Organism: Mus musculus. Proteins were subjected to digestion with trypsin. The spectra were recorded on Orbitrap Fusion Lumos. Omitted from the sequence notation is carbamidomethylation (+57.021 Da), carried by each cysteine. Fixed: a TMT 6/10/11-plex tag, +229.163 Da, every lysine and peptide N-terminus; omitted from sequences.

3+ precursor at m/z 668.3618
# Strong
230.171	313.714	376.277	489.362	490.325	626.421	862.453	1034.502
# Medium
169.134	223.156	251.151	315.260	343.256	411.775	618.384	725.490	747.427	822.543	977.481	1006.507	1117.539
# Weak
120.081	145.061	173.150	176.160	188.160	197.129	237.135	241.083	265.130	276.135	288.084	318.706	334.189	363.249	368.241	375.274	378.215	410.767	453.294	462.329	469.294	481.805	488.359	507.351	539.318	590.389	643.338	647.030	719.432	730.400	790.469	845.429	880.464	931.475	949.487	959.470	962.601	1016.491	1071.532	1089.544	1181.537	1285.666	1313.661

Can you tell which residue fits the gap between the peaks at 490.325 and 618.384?
The difference is 128.059, which corresponds to glutamine (Q), residue mass 128.059.

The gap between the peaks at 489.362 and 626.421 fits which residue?
The interval measures 137.059 and matches histidine (H), residue mass 137.059.

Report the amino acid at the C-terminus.
Lysine, K.

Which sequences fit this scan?
LFQEDN[Deamidated]GM[Oxidation]PVHLK
Estimated probability: 99%
Alternatives: none

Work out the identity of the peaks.
immonium F (120.081); internal-PV-CO (169.134); internal-PV (197.129); internal-HL-CO (223.156); intact tag (230.171); internal-VH (237.135); internal-HL (251.151); internal-FQ (276.135); internal-DN[Deamidated]G (288.084); y3^2+ (313.714); a1 (315.260); internal-PVH (334.189); b1 (343.256); y4^2+ (363.249); y1 (376.277); y5^2+ (411.775); a2 (462.329); y2 (489.362); b2 (490.325); a3 (590.389); b3 (618.384); y3 (626.421); precursor-CH4SO^3+ (647.030); a4 (719.432); y4 (725.490); b4-NH3 (730.400); b4 (747.427); y5 (822.543); b5-NH3 (845.429); b5 (862.453); a6 (949.487); b6-H2O (959.470); y7-CH4SO (962.601); b6 (977.481); a7 (1006.507); b7-H2O (1016.491); b7 (1034.502); b8-CH4SO (1117.539); b8 (1181.537); b10-CH4SO (1313.661)